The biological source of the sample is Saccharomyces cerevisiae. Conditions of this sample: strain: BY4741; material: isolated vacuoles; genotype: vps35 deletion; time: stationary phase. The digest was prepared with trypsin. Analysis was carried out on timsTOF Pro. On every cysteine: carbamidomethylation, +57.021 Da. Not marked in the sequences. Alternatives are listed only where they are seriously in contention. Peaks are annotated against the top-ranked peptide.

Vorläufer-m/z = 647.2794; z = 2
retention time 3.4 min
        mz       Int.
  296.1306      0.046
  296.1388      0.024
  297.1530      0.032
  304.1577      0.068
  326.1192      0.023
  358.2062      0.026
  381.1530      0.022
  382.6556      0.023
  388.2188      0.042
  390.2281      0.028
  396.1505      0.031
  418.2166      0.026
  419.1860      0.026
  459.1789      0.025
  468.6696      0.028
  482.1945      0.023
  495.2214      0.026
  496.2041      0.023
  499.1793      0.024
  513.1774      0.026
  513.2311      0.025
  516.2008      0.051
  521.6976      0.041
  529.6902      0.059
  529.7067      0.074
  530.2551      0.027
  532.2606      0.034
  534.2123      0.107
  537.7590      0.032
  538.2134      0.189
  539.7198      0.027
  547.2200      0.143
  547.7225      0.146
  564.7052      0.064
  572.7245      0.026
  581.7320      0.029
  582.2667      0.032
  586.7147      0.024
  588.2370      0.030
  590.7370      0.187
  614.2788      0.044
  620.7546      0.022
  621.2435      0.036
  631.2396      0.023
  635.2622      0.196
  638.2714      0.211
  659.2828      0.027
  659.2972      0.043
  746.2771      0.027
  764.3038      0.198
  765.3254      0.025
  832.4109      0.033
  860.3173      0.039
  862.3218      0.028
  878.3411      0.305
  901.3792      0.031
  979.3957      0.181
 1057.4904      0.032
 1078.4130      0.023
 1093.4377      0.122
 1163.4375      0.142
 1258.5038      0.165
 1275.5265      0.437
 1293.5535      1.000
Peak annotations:
- 304.1577: y2
- 419.1860: y3
- 534.2123: y4
- 635.2622: y5
- 764.3038: y6
- 382.6556: y6++
- 878.3411: y7
- 979.3957: y8
- 1093.4377: y9
- 547.2200: y9++
- 590.7370: y10++
- 530.2551: b5
- 659.2972: b6
- 516.2008: y4-H2O
- 538.2134: y9-H2O++
- 1163.4375: y10-NH3
- 581.7320: y10-H2O++
- 297.1530: b3-H2O
- 513.2311: b5-NH3
- 638.2714: parent-H2O++
- 1293.5535: parent
- 459.1789: internal NTNE
- 547.7225: y9++ M+1
Peptide: LSNTNETDDER
Est. probability: 0.99
Modifications: none
Calculated monoisotopic mass: 1292.5481 Da
Precursor mass error: -2.9 ppm
Explained intensity: 65%
Protein: Vacuole morphology and inheritance protein 14 (VAC14, Q06708)
Measured neutral mass: 1292.544 Da
Residues the ladder does not order: E10-R11